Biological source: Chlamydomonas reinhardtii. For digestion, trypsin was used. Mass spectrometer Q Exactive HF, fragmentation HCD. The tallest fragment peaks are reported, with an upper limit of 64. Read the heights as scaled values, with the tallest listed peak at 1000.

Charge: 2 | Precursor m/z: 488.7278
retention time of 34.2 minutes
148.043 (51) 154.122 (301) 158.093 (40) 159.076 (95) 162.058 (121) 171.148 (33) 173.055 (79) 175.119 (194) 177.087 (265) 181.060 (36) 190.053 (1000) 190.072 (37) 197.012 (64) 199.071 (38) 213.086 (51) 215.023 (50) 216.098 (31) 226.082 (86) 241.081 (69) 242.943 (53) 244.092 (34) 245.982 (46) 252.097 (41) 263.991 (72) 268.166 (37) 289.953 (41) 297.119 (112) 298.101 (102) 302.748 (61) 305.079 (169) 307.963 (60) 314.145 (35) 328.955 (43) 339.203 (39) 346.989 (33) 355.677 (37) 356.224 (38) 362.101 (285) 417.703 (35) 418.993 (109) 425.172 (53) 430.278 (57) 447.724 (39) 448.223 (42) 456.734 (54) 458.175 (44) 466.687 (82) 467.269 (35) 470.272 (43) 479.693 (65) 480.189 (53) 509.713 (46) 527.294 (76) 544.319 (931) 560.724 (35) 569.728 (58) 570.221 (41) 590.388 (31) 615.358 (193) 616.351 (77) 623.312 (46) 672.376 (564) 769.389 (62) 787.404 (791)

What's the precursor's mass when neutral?
The value is 975.441 Da, the product of (m/z − 1.00728) and 2.

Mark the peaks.
175.119 y1+
544.319 y5+
615.358 y6+
672.376 y7+
787.404 y8+
190.053 b1+
305.079 b2+
362.101 b3+
158.093 y1-NH3+
527.294 y5-NH3+
769.389 y8-H2O+
241.081 b2-CH4SO+
298.101 b3-CH4SO+
162.058 a1+
173.055 internal-DG
244.092 internal-DGA

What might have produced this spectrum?
[Acetyl]-M[Oxidation]DGAPGSKR - very high

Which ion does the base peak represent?
The ion b1+ gives the peak at m/z 190.053; it corresponds to the first residue (M), charge 1+.

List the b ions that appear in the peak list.
b1, b2 and b3.

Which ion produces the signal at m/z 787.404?
At m/z 787.404 the ion is y8+, which denotes the last 8 residues (DGAPGSKR), charge 1+.

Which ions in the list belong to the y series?
y1, y5, y6, y7 and y8.